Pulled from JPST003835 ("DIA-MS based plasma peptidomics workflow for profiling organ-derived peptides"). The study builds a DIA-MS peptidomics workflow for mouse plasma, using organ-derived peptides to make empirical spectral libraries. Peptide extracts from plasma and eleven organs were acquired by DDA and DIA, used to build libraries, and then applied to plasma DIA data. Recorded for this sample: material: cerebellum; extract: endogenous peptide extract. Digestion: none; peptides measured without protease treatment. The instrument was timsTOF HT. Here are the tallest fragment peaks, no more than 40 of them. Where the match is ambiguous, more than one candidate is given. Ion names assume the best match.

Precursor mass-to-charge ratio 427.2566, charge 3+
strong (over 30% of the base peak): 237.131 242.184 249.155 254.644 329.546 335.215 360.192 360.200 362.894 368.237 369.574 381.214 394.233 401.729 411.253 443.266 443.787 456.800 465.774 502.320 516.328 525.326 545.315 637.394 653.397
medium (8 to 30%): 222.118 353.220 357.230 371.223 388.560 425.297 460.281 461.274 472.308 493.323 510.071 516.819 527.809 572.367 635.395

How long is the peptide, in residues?
Residues: 11.

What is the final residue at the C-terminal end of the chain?
M, methionine.

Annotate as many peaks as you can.
y3 +PLM at 360.192, y5 +GK at 545.315, y7^2 +EK at 401.729, y8^2 +K at 465.774, y10^3 +HL at 394.233, b2 +VH at 237.131

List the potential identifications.
VHLKEKGKPLM (confidence 98%)